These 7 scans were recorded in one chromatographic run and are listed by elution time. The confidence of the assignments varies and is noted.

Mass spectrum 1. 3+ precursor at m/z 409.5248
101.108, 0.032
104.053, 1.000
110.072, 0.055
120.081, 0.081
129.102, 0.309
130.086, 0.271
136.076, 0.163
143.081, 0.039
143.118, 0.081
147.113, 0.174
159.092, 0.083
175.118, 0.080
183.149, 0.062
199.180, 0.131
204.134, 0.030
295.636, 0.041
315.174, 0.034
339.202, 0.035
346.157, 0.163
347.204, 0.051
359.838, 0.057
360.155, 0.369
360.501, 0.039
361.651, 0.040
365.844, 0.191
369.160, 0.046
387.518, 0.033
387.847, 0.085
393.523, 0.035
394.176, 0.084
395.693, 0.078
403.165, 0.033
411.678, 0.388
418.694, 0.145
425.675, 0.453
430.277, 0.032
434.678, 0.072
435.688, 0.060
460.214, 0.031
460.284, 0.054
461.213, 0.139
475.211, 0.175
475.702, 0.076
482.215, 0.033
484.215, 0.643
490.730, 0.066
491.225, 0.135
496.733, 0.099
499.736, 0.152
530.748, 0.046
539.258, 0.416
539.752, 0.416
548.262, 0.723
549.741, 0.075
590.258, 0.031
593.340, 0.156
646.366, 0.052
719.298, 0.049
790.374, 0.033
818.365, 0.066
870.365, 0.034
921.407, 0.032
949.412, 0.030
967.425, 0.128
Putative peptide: unassigned

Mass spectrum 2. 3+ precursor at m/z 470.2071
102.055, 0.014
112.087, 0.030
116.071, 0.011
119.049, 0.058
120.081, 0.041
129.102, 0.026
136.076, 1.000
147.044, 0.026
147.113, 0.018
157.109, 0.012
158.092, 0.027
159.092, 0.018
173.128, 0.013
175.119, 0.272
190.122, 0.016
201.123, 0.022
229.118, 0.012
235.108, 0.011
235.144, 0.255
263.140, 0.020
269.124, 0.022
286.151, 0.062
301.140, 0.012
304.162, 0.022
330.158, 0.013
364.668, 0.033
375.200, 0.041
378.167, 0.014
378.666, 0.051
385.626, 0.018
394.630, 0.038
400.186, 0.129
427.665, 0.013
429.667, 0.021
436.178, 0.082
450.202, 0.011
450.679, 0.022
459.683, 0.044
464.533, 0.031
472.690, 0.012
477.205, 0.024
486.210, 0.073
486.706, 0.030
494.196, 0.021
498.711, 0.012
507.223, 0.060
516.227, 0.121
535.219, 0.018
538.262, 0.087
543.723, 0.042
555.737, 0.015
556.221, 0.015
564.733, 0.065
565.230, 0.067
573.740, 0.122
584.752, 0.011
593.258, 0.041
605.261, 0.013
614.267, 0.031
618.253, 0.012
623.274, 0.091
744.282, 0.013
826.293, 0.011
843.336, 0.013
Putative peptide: YVDILNDYAER with a calcium ion in place of two protons (+37.947 Da) (unlocalised) (very likely)
From protein: Complement C5 isoform X1 (c5, A0A1S3PRG9); Taxon: Salmo salar
Ions assigned:
102.055, 0.014 [imm E]
112.087, 0.030 [imm R-17]
116.071, 0.011 [?]
119.049, 0.058 [?]
120.081, 0.041 [?]
129.102, 0.026 [?]
136.076, 1.000 [imm Y]
147.044, 0.026 [?]
147.113, 0.018 [?]
157.109, 0.012 [y1-18]
158.092, 0.027 [y1-17]
159.092, 0.018 [?]
173.128, 0.013 [?]
175.119, 0.272 [y1]
190.122, 0.016 [?]
201.123, 0.022 [internal-DI-28]
229.118, 0.012 [internal-DI]
235.108, 0.011 [internal-YA]
235.144, 0.255 [a2]
263.140, 0.020 [b2]
269.124, 0.022 [?]
286.151, 0.062 [y2-18]
301.140, 0.012 [?]
304.162, 0.022 [y2]
330.158, 0.013 [?]
364.668, 0.033 [?]
375.200, 0.041 [y3]
378.167, 0.014 [b3]
378.666, 0.051 [?]
385.626, 0.018 [?]
394.630, 0.038 [y6-17^2]
400.186, 0.129 [?]
427.665, 0.013 [?]
429.667, 0.021 [?]
436.178, 0.082 [?]
450.202, 0.011 [?]
450.679, 0.022 [y7-18^2]
459.683, 0.044 [y7^2]
464.533, 0.031 [precursor-17^3]
472.690, 0.012 [?]
477.205, 0.024 [?]
486.210, 0.073 [?]
486.706, 0.030 [?]
494.196, 0.021 [internal-ILND[Cation:Ca]]
498.711, 0.012 [?]
507.223, 0.060 [y8-18^2]
516.227, 0.121 [y8^2]
535.219, 0.018 [?]
538.262, 0.087 [y4]
543.723, 0.042 [?]
555.737, 0.015 [?]
556.221, 0.015 [?]
564.733, 0.065 [y9-18^2]
565.230, 0.067 [y9-17^2]
573.740, 0.122 [y9^2]
584.752, 0.011 [?]
593.258, 0.041 [?]
605.261, 0.013 [?]
614.267, 0.031 [y10-18^2]
618.253, 0.012 [?]
623.274, 0.091 [y10^2]
744.282, 0.013 [?]
826.293, 0.011 [?]
843.336, 0.013 [?]

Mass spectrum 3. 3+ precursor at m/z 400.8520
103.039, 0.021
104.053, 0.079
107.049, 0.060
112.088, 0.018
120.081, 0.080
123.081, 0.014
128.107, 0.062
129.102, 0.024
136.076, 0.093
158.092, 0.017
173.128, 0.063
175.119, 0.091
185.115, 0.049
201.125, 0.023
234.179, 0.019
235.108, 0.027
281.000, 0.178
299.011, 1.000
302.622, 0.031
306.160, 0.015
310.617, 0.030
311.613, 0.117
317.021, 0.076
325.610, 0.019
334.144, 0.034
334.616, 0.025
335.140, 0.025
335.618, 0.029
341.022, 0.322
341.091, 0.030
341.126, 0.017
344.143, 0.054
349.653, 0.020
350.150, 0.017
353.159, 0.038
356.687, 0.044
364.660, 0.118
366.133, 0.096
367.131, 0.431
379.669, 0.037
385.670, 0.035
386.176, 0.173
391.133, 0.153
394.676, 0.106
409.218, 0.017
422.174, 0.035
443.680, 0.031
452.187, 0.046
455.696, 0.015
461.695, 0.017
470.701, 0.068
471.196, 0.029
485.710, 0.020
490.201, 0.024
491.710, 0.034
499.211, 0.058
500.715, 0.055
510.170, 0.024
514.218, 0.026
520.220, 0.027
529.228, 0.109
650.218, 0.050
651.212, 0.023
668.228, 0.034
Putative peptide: not identified

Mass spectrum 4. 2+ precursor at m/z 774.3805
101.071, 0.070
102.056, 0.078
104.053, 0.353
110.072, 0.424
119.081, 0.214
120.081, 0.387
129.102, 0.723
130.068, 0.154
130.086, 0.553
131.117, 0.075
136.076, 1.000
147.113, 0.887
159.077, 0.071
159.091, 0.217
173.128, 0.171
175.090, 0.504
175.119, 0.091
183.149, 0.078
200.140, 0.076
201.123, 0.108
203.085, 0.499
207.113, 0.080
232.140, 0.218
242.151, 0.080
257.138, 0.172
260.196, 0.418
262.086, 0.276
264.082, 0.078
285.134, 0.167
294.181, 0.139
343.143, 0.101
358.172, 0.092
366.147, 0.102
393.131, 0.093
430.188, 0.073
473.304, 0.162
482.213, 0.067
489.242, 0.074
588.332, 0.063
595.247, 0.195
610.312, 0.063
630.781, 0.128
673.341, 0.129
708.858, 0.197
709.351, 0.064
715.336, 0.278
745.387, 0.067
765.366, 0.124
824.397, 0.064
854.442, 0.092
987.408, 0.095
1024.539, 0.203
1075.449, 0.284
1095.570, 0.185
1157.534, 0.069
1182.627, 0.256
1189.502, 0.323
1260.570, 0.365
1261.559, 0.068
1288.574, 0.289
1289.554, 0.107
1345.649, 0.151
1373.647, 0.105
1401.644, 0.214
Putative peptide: MAYSAGLMIDNVLK and a sodium ion in place of a proton (+21.982 Da), position not fixed by the fragments (very likely)
Ions assigned:
101.071, 0.070 [?]
102.056, 0.078 [?]
104.053, 0.353 [imm M]
110.072, 0.424 [?]
119.081, 0.214 [?]
120.081, 0.387 [?]
129.102, 0.723 [y1-18]
130.068, 0.154 [?]
130.086, 0.553 [y1-17]
131.117, 0.075 [?]
136.076, 1.000 [imm Y]
147.113, 0.887 [y1]
159.077, 0.071 [internal-SA]
159.091, 0.217 [?]
173.128, 0.171 [?]
175.090, 0.504 [a2]
175.119, 0.091 [?]
183.149, 0.078 [?]
200.140, 0.076 [?]
201.123, 0.108 [?]
203.085, 0.499 [b2]
207.113, 0.080 [?]
232.140, 0.218 [?]
242.151, 0.080 [internal-AGL]
257.138, 0.172 [?]
260.196, 0.418 [y2]
262.086, 0.276 [?]
264.082, 0.078 [?]
285.134, 0.167 [?]
294.181, 0.139 [?]
343.143, 0.101 [?]
358.172, 0.092 [?]
366.147, 0.102 [b3]
393.131, 0.093 [?]
430.188, 0.073 [?]
473.304, 0.162 [y4]
482.213, 0.067 [?]
489.242, 0.074 [?]
588.332, 0.063 [?]
595.247, 0.195 [?]
610.312, 0.063 [y5]
630.781, 0.128 [?]
673.341, 0.129 [y12^2]
708.858, 0.197 [y13^2]
709.351, 0.064 [?]
715.336, 0.278 [?]
745.387, 0.067 [?]
765.366, 0.124 [precursor-18^2]
824.397, 0.064 [?]
854.442, 0.092 [y7]
987.408, 0.095 [?]
1024.539, 0.203 [y9]
1075.449, 0.284 [b10]
1095.570, 0.185 [y10]
1157.534, 0.069 [?]
1182.627, 0.256 [y11]
1189.502, 0.323 [b11]
1260.570, 0.365 [a12]
1261.559, 0.068 [?]
1288.574, 0.289 [b12]
1289.554, 0.107 [?]
1345.649, 0.151 [?]
1373.647, 0.105 [a13]
1401.644, 0.214 [b13]

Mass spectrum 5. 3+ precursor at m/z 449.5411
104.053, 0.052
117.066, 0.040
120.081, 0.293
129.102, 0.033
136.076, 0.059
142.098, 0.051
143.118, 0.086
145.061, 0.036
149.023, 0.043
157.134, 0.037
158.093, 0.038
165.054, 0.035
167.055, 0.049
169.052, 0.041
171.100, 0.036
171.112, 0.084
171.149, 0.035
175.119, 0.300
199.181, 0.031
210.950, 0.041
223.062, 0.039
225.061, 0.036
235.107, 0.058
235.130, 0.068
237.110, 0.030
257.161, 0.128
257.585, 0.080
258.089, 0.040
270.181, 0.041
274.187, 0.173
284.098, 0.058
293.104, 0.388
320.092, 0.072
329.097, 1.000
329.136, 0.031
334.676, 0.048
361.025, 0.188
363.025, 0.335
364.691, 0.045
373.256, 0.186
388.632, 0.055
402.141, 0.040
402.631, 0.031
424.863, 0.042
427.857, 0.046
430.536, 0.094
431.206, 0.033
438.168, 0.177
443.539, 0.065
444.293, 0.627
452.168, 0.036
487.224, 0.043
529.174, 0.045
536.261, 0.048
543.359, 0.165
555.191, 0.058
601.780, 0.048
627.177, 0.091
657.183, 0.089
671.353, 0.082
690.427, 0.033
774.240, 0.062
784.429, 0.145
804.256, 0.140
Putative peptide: GSMVEDFVAVVR + a calcium ion in place of two protons (+37.947 Da) (site open) (very likely)
From protein: Complement component C8 beta chain (c8b, A0A1S3R506); Taxon: Salmo salar
Ions assigned:
104.053, 0.052 [imm M]
117.066, 0.040 [a2]
120.081, 0.293 [imm F]
129.102, 0.033 [?]
136.076, 0.059 [?]
142.098, 0.051 [?]
143.118, 0.086 [?]
145.061, 0.036 [b2]
149.023, 0.043 [?]
157.134, 0.037 [?]
158.093, 0.038 [y1-17]
165.054, 0.035 [?]
167.055, 0.049 [?]
169.052, 0.041 [?]
171.100, 0.036 [?]
171.112, 0.084 [?]
171.149, 0.035 [?]
175.119, 0.300 [y1]
199.181, 0.031 [?]
210.950, 0.041 [?]
223.062, 0.039 [?]
225.061, 0.036 [?]
235.107, 0.058 [?]
235.130, 0.068 [?]
237.110, 0.030 [?]
257.161, 0.128 [y2-17]
257.585, 0.080 [?]
258.089, 0.040 [b3-18]
270.181, 0.041 [internal-VAV]
274.187, 0.173 [y2]
284.098, 0.058 [?]
293.104, 0.388 [?]
320.092, 0.072 [?]
329.097, 1.000 [?]
329.136, 0.031 [?]
334.676, 0.048 [?]
361.025, 0.188 [?]
363.025, 0.335 [?]
364.691, 0.045 [?]
373.256, 0.186 [y3]
388.632, 0.055 [?]
402.141, 0.040 [?]
402.631, 0.031 [?]
424.863, 0.042 [?]
427.857, 0.046 [?]
430.536, 0.094 [y11^3]
431.206, 0.033 [?]
438.168, 0.177 [?]
443.539, 0.065 [precursor-18^3]
444.293, 0.627 [y4]
452.168, 0.036 [?]
487.224, 0.043 [?]
529.174, 0.045 [?]
536.261, 0.048 [y9^2]
543.359, 0.165 [y5]
555.191, 0.058 [?]
601.780, 0.048 [y10^2]
627.177, 0.091 [?]
657.183, 0.089 [b6]
671.353, 0.082 [?]
690.427, 0.033 [y6]
774.240, 0.062 [?]
784.429, 0.145 [?]
804.256, 0.140 [b7]

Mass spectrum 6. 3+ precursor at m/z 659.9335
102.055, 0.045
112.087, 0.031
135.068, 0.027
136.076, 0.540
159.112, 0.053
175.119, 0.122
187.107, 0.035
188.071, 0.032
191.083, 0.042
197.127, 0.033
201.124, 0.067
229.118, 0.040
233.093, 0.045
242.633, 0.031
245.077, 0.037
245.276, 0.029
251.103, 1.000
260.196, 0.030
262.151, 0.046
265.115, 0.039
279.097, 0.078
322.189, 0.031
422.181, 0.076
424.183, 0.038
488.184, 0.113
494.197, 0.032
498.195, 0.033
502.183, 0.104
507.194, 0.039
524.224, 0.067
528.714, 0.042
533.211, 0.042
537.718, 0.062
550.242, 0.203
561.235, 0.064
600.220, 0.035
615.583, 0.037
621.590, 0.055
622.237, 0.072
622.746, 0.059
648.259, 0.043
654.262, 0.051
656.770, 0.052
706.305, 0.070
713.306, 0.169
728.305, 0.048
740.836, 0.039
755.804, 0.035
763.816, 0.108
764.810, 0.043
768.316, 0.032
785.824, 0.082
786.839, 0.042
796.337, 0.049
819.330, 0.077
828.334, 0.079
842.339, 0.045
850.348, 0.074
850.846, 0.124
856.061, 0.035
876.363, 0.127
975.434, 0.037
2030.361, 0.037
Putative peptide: DYEDVITEVYYQC[Carbamidomethyl]SR and a calcium ion in place of two protons (+37.947 Da), position not fixed by the fragments (very likely)
From protein: Complement factor H (LOC106595673, A0ABM3CBC1); Taxon: Salmo salar
Ions assigned:
102.055, 0.045 [imm E]
112.087, 0.031 [imm R-17]
135.068, 0.027 [?]
136.076, 0.540 [imm Y]
159.112, 0.053 [?]
175.119, 0.122 [y1]
187.107, 0.035 [?]
188.071, 0.032 [?]
191.083, 0.042 [?]
197.127, 0.033 [?]
201.124, 0.067 [?]
229.118, 0.040 [?]
233.093, 0.045 [?]
242.633, 0.031 [?]
245.077, 0.037 [internal-ED]
245.276, 0.029 [?]
251.103, 1.000 [a2]
260.196, 0.030 [?]
262.151, 0.046 [y2]
265.115, 0.039 [?]
279.097, 0.078 [b2]
322.189, 0.031 [?]
422.181, 0.076 [y3]
424.183, 0.038 [?]
488.184, 0.113 [?]
494.197, 0.032 [?]
498.195, 0.033 [?]
502.183, 0.104 [?]
507.194, 0.039 [?]
524.224, 0.067 [y12^3]
528.714, 0.042 [?]
533.211, 0.042 [y4-17]
537.718, 0.062 [?]
550.242, 0.203 [y4]
561.235, 0.064 [?]
600.220, 0.035 [?]
615.583, 0.037 [?]
621.590, 0.055 [y14^3]
622.237, 0.072 [b5]
622.746, 0.059 [?]
648.259, 0.043 [?]
654.262, 0.051 [precursor-17^3]
656.770, 0.052 [?]
706.305, 0.070 [?]
713.306, 0.169 [y5]
728.305, 0.048 [y11^2]
740.836, 0.039 [?]
755.804, 0.035 [?]
763.816, 0.108 [?]
764.810, 0.043 [?]
768.316, 0.032 [?]
785.824, 0.082 [y12^2]
786.839, 0.042 [?]
796.337, 0.049 [?]
819.330, 0.077 [?]
828.334, 0.079 [?]
842.339, 0.045 [?]
850.348, 0.074 [y13^2]
850.846, 0.124 [y13^2+i]
856.061, 0.035 [?]
876.363, 0.127 [y6]
975.434, 0.037 [y7]
2030.361, 0.037 [?]

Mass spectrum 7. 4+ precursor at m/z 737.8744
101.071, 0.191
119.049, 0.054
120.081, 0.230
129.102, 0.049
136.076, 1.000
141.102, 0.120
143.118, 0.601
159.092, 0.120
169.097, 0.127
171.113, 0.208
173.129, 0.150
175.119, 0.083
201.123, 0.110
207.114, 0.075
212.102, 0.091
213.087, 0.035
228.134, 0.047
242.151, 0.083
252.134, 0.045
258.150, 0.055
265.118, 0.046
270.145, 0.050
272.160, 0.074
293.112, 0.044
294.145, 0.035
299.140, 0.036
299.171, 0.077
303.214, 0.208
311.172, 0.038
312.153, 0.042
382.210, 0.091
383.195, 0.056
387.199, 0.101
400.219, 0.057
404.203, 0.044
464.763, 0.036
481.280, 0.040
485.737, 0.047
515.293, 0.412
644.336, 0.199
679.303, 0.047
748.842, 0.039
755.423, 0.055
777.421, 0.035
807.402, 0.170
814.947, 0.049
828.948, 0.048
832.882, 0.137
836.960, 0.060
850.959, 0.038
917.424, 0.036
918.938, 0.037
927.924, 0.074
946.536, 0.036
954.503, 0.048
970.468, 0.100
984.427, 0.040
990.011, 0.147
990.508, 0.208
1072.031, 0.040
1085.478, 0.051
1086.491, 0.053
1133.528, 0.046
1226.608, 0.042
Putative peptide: none found

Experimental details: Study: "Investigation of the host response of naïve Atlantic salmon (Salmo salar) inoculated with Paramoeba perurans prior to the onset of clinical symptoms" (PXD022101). Taxon: Salmo salar. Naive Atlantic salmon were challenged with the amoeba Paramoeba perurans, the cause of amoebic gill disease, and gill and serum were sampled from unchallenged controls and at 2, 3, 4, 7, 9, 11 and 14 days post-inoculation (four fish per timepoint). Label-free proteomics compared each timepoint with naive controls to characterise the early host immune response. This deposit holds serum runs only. Recorded for this sample: material: blood serum. Protease for the digest: trypsin. MS2 spectra: HCD, acquired on Q Exactive.